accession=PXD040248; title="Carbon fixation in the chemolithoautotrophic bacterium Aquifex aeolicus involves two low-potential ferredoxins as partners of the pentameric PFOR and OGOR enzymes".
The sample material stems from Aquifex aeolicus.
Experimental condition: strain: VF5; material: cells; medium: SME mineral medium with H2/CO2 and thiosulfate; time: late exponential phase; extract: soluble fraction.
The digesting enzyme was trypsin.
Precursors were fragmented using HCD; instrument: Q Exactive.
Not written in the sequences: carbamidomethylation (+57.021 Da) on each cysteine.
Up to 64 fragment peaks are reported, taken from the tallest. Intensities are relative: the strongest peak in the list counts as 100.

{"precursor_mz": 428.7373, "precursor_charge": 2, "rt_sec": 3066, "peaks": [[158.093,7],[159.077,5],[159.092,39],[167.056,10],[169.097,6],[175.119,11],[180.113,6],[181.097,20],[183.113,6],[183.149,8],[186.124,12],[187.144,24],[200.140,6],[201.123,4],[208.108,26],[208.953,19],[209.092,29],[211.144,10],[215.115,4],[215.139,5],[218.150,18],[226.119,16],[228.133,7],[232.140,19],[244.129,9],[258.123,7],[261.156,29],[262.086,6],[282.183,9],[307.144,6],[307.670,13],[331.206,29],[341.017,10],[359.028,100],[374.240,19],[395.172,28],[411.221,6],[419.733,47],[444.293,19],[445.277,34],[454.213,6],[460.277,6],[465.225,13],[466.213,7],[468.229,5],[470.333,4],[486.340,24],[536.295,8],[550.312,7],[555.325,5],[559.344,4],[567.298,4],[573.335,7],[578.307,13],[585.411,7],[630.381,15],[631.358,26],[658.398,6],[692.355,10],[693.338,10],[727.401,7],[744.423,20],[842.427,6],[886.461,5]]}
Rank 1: QPWALNK
Estimated confidence: high
Also possible: none found
Chemical formula: C40H61N11O10 | Explained intensity: 43% | Protein match: Methionine--tRNA ligase (metG, O67298) | Residues: 420-426 | Species: Aquifex aeolicus | Precursor neutral mass: 855.460 Da | Residues whose order the peaks leave open: Q1-P2, N6-K7
Explained peaks:
  159.092 imm. W
  200.140 internal-LN-CO
  208.108 b2-H2O
  209.092 b2-NH3
  226.119 b2
  228.133 internal-LN
  244.129 y2-NH3
  258.123 internal-WA
  261.156 y2
  307.670 y5-NH3 2+
  374.240 y3
  395.172 b3-NH3
  419.733 precursor-H2O 2+
  445.277 y4
  465.225 b4-H2O
  466.213 b4-NH3
  578.307 b5-H2O
  631.358 y5
  692.355 b6-H2O
  693.338 b6-NH3